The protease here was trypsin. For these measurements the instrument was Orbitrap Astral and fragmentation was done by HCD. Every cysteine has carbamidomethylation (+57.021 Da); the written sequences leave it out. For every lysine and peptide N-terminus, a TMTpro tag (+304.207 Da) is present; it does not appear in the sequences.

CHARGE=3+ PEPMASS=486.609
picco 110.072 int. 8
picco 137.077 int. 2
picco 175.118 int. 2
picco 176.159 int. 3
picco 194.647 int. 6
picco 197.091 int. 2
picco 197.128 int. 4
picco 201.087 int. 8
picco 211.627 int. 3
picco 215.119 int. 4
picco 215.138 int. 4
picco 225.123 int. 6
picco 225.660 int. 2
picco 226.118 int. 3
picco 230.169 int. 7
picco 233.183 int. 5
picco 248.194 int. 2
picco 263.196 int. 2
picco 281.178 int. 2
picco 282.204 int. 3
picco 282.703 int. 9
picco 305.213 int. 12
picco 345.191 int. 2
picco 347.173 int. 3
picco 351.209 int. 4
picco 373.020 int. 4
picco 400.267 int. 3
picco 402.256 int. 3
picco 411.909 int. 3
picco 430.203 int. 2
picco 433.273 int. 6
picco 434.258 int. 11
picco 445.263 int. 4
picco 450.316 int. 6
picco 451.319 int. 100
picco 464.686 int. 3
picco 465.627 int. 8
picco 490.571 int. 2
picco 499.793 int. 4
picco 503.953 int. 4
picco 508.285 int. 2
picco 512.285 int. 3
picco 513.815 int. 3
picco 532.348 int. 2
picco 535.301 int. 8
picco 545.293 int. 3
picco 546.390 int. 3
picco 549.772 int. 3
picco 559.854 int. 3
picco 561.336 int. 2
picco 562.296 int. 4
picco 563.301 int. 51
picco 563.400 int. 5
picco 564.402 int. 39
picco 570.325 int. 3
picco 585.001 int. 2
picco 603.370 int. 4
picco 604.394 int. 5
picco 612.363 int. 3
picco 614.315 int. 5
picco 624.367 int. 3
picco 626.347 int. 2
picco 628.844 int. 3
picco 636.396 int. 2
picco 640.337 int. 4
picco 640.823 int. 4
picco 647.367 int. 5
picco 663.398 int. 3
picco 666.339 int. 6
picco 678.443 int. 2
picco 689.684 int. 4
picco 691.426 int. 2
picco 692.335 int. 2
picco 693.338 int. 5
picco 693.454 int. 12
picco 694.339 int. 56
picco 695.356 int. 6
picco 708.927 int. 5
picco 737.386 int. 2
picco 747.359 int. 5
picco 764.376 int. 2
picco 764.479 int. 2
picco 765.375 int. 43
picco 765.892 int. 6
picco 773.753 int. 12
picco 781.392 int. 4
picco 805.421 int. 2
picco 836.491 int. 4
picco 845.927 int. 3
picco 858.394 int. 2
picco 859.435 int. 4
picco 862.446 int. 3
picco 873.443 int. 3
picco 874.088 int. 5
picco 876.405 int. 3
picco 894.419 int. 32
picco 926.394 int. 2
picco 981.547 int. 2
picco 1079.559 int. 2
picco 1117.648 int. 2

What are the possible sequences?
{"EEMAELK": "98%"}

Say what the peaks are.
201.09	internal AE
282.70	y2++
305.21	intact tag
434.26	b1+
451.32	y1+
535.30	a2+
545.29	b2-H2O+
546.39	y2-H2O+
563.30	b2+
564.40	y2+
666.34	a3+
693.45	y3+
694.34	b3+
737.39	a4+
747.36	b4-H2O+
764.48	y4+
765.38	b4+
876.41	b5-H2O+
894.42	b5+